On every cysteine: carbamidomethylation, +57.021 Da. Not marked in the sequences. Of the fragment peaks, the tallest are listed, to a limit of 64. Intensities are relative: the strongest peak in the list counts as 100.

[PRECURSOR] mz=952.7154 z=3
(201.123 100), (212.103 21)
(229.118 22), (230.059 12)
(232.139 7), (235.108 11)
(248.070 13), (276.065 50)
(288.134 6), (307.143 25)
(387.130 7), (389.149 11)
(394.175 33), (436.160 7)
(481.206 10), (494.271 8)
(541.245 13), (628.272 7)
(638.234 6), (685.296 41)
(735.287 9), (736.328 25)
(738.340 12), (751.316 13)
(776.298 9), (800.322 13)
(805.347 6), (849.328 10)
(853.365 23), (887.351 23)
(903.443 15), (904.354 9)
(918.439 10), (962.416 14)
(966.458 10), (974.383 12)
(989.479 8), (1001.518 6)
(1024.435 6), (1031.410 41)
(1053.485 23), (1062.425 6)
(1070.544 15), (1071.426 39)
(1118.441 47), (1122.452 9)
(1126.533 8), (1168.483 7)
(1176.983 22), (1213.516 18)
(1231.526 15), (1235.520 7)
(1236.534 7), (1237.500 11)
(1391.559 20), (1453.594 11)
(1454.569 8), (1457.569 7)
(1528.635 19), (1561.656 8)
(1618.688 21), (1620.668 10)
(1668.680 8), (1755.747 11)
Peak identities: {"307.143": "y2", "394.175": "y3", "541.245": "y4", "628.272": "y5", "685.296": "y6", "800.322": "y7", "887.351": "y8", "974.383": "y9", "1031.410": "y10", "1118.441": "y11", "1231.526": "y12", "1391.559": "y13", "1561.656": "y15", "1618.688": "y16", "1755.747": "y17", "1071.426": "y20(2+)", "1176.983": "y22(2+)", "229.118": "b2", "389.149": "b3", "1213.516": "y12-18", "1062.425": "y20-18(2+)", "1168.483": "y22-17(2+)", "904.354": "b16-18(2+)", "201.123": "a2", "212.103": "int PN", "230.059": "int SC-18", "235.108": "int SF", "248.070": "int SC", "276.065": "int CD", "387.130": "int PCE", "638.234": "int PCEHGG", "735.287": "int PNPCEH"}
Best match: DICDPNPCEHGGICLSGSSDGSFSCK
Match probability: 0.99
Mods: only the fixed ones | Mass error: -0.4 ppm | Matched intensity: 67% | Cleavages seen: 19 of 25 | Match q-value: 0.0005 | Organism: Ovis aries | Measured neutral mass: 2855.124 Da | Cleavage: one end was not made by the enzyme

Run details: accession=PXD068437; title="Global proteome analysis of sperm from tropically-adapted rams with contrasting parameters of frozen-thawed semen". The sample originates from Ovis aries. The protein sample was treated with trypsin for digestion. What were the spectra measured on? Q Exactive Plus.